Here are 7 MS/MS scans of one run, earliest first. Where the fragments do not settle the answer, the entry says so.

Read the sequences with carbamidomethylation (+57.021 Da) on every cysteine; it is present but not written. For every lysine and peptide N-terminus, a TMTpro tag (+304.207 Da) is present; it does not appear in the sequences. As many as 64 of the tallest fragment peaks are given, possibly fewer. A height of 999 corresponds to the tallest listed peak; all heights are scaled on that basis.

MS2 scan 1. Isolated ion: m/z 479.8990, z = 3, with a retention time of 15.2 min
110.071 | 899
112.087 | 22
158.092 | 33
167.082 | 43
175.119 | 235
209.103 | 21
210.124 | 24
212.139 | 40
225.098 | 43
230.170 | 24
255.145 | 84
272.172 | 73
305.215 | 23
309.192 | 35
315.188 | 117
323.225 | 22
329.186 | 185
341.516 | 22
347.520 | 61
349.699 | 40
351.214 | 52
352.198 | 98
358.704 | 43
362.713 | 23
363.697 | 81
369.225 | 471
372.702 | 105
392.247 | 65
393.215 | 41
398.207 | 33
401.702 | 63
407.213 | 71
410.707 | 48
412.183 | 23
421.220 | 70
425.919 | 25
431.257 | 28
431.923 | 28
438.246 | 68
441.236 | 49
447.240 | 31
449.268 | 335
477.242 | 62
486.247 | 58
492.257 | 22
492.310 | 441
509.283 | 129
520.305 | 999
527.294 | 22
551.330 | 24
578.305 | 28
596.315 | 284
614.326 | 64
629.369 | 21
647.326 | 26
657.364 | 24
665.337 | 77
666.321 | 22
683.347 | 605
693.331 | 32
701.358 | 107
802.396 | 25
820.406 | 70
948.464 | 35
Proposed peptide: SGAHS(ph)SASPPR
Reliability: 55%
Could also be: SGAHSS(ph)ASPPR, 40%; SGAHSSAS(ph)PPR, 5%
Protein: Negative elongation factor E (NELFE, P18615); Species: Homo sapiens
Fragment matches for the leading candidate:
110.071,immonium H
112.087,immonium R-17
158.092,y1-17
175.119,y1
209.103,internal AH
255.145,y2-17
272.172,y2
305.215,cleaved tag
329.186,b4^2
351.214,y3-18
352.198,y3-17
363.697,b5-98^2
369.225,y3
392.247,b1
407.213,b6-98^2
410.707,y8-98^2
431.257,b2-18
438.246,y4-18
447.240,prec-98^3
449.268,b2
486.247,b8-98^2
492.310,a3
509.283,y5-18
520.305,b3
527.294,y5
596.315,y6-18
614.326,y6
629.369,a4
657.364,b4
683.347,y7-98
820.406,y8-98
948.464,y10-98

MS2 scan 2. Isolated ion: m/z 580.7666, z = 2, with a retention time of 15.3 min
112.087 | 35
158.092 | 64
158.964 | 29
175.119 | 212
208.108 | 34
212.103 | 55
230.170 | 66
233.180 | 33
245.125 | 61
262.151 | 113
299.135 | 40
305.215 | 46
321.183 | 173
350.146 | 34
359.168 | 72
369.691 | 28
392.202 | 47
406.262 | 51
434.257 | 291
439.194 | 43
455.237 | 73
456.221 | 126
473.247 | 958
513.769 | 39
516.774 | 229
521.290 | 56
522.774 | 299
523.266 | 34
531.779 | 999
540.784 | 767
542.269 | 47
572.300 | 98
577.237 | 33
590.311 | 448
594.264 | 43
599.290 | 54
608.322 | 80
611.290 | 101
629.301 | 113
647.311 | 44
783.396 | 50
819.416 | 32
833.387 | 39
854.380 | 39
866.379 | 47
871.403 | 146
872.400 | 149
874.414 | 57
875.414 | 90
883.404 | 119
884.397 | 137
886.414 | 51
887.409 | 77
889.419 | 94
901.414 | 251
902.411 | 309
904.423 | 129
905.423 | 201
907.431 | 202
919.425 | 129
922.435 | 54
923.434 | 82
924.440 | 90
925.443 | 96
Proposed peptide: ESS(ph)PNSR
Reliability: 99%
Calculated monoisotopic mass: 1159.5195 Da; Error: -0.8 ppm; Protein: Nuclear speckle splicing regulatory protein 1 (NSRP1, Q9H0G5); Species: Homo sapiens
Fragment matches:
112.087,immonium R-17
158.092,y1-17
175.119,y1
212.103,internal PN
245.125,y2-17
262.151,y2
299.135,internal PNS
305.215,cleaved tag
359.168,y3-17
406.262,a1
434.257,b1
455.237,y4-18
456.221,y4-17
473.247,y4
521.290,b2
531.779,prec-98^2
542.269,y5-98
590.311,b3-98
629.301,y6-98

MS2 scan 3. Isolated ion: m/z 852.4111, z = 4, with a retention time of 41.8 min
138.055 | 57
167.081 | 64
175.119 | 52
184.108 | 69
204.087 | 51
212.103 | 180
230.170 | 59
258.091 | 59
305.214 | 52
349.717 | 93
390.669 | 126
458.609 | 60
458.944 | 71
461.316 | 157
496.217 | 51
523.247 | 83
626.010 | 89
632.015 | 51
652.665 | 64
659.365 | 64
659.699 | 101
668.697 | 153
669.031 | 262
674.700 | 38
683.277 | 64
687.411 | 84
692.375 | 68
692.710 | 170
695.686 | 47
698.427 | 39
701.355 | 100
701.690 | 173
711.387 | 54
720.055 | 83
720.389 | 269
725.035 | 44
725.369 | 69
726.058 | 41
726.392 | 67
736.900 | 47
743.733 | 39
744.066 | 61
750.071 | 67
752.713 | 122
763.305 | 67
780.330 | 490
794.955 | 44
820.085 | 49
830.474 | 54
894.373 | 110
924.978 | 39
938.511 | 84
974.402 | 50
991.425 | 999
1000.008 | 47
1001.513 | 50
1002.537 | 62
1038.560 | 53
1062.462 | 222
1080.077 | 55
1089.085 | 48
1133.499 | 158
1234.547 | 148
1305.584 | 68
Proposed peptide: RPAS(ph)QKDSGAASEQATAAPNPCSSSSR
Reliability: 98%
Calculated monoisotopic mass: 3405.6230 Da; Error: -2.2 ppm; Protein: Lipase maturation factor 2 (LMF2, Q9BU23); Species: Homo sapiens
Fragment matches:
175.119,y1
184.108,internal PN-28
212.103,internal PN
258.091,internal PC
305.214,cleaved tag
349.717,b4-98^2
390.669,y7^2
461.316,b1
496.217,y9^2
523.247,y5
683.277,y6
687.411,b7-98^2
698.427,b4-98
701.355,b14^3
701.690,b14^3 13C
725.035,b15^3
725.369,b15^3 13C
763.305,y7-17
780.330,y7
794.955,b10-98^2
830.474,b11-98^2
894.373,y8
938.511,b13-98^2
974.402,y9-17
991.425,y9
1002.537,b14-98^2
1062.462,y10
1133.499,y11
1234.547,y12
1305.584,y13

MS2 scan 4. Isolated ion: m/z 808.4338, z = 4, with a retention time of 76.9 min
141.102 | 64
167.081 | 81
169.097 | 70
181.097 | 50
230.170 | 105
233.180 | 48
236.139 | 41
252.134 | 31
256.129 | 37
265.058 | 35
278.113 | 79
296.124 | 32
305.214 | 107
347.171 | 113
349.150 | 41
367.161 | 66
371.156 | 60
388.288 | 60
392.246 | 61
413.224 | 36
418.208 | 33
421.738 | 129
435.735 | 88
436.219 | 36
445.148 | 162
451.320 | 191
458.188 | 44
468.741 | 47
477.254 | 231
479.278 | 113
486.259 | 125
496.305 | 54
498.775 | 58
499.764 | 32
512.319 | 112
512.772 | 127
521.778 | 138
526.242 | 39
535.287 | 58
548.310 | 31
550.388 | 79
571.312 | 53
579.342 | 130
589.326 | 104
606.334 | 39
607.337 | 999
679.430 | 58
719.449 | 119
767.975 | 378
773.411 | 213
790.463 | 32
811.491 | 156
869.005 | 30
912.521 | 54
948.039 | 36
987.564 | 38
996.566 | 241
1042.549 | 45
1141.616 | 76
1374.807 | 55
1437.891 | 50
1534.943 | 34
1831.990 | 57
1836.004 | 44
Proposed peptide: SSQPS(ph)PTAVPASDSPPTKQEVK
Reliability: 98%
Calculated monoisotopic mass: 3229.7053 Da; Error: +0.2 ppm; Protein: MAP7 domain-containing protein 1 (MAP7D1, Q3KQU3); Species: Homo sapiens
Fragment matches:
141.102,internal PA-28
169.097,internal PA
256.129,internal PAS
265.058,internal PS(ph)
305.214,cleaved tag
371.156,internal PASD
392.246,b1
451.320,y1
458.188,internal PASDS
479.278,b2
512.319,y8^3
550.388,y2
579.342,a3
589.326,b3-18
607.337,b3
679.430,y3
719.449,y7^2
767.975,y8^2
773.411,b5-98
790.463,y4-17
811.491,y9^2
869.005,y10^2
912.521,y11^2
948.039,y12^2
987.564,y13-18^2
996.566,y13^2
1042.549,b8-98
1141.616,b9-98
1437.891,y7
1534.943,y8

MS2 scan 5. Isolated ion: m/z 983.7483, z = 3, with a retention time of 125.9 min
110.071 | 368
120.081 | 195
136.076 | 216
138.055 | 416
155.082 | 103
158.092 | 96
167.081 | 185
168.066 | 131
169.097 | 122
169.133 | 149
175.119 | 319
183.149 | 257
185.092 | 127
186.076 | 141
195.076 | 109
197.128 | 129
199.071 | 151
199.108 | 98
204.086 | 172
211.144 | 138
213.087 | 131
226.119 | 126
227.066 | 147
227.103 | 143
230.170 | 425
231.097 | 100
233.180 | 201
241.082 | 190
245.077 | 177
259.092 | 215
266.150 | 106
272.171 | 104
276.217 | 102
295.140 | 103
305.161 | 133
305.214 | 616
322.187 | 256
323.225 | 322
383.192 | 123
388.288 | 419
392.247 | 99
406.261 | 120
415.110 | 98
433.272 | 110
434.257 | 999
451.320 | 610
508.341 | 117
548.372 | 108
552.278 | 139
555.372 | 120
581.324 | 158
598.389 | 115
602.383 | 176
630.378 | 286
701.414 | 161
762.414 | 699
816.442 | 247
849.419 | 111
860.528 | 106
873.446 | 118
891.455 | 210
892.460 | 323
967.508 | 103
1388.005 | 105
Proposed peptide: EPVADEEEEDS(ph)DDDVEPITEFR
Reliability: 90%
Calculated monoisotopic mass: 2948.2297 Da; Error: -2.2 ppm; Protein: Methylosome subunit pICln (CLNS1A, P54105); Species: Homo sapiens
Fragment matches:
120.081,immonium F
158.092,y1-17
175.119,y1
226.119,y3^2
305.161,y2-17
305.214,cleaved tag
322.187,y2
383.192,internal PVAD
406.261,a1
434.257,b1
552.278,y4
602.383,a3
630.378,b3
701.414,b4
762.414,y6
816.442,b5
873.446,y7-18
891.455,y7

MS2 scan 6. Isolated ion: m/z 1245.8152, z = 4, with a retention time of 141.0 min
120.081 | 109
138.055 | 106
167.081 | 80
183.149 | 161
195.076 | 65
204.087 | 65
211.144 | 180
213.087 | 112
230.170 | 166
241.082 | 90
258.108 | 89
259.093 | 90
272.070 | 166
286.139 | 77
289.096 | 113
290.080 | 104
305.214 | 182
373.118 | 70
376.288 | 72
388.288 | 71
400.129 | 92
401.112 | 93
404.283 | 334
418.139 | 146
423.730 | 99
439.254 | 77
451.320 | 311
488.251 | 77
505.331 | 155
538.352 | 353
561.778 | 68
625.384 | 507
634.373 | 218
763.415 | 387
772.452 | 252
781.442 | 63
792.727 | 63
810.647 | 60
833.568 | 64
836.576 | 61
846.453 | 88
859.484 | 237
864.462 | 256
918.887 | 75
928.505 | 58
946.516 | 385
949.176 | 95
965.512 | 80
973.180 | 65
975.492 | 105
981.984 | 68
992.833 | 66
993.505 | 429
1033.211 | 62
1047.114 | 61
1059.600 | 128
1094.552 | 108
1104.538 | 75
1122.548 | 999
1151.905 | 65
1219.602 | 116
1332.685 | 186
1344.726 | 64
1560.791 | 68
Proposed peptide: VTEETEEPIVECQECETEVS(ph)PSQTGGSSGDLGDISSFSSK
Reliability: 45%
Could also be: VTEETEEPIVECQECETEVSPS(ph)QTGGSSGDLGDISSFSSK, 10%; VTEETEEPIVECQECETEVSPSQTGGS(ph)SGDLGDISSFSSK, 10%; VTEETEEPIVECQECETEVSPSQTGGSS(ph)GDLGDISSFSSK, 10%
Fragment matches for the leading candidate:
120.081,immonium F
183.149,internal PI-28
211.144,internal PI
241.082,internal EE-18
258.108,internal QE
259.093,internal EE
272.070,internal EC-18
286.139,internal GDL
289.096,internal CQ
290.080,internal EC
305.214,cleaved tag
376.288,a1
400.129,internal ECQ-18
404.283,b1
418.139,internal ECQ
439.254,internal EPIV
451.320,y1
505.331,b2
538.352,y2
625.384,y3
634.373,b3
763.415,b4
772.452,y4
846.453,b5-18
859.484,y5
864.462,b5
928.505,y6-18
946.516,y6
965.512,a6
975.492,b6-18
993.505,b6
1059.600,y7
1094.552,a7
1104.538,b7-18
1122.548,b7
1219.602,b8
1332.685,b9
1344.726,y10
1560.791,b11

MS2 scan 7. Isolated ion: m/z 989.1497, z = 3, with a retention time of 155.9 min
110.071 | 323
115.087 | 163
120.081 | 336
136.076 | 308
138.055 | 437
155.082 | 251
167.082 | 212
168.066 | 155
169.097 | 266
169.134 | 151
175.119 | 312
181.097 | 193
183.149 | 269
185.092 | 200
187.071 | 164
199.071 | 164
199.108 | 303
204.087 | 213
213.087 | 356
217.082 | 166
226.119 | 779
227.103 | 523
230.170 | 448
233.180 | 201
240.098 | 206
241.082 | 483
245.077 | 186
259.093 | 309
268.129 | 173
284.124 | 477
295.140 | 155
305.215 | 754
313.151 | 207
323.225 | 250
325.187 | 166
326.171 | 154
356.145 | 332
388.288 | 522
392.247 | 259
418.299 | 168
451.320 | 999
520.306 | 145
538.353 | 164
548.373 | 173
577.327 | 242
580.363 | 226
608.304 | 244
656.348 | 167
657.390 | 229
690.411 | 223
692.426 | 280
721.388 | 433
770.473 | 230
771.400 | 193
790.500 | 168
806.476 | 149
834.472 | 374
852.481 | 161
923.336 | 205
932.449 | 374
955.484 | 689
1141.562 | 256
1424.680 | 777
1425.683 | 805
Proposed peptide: SM(ox)S(ph)LIPTSPQVPGEWPSPEELGAR
Reliability: 90%
Calculated monoisotopic mass: 2964.4265 Da; Error: +0.3 ppm; Protein: Protein Smaug homolog 2 (SAMD4B, Q5PRF9); Species: Homo sapiens
Fragment matches:
175.119,y1
284.124,internal PGE
295.140,internal SPQ-18
305.215,cleaved tag
313.151,internal SPQ
325.187,internal PQV
356.145,internal PEE
392.247,b1
608.304,b3-98
721.388,b4-98
771.400,y7
834.472,b5-98
932.449,b5
955.484,y9
1141.562,y10
1424.680,y13
1425.683,y13 13C

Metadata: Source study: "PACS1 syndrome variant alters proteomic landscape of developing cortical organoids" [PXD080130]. Sample organism: Homo sapiens. Conditions of this sample: material: cortical organoids. Proteins were subjected to digestion with trypsin. How were the spectra acquired? On Orbitrap Fusion Lumos, using HCD.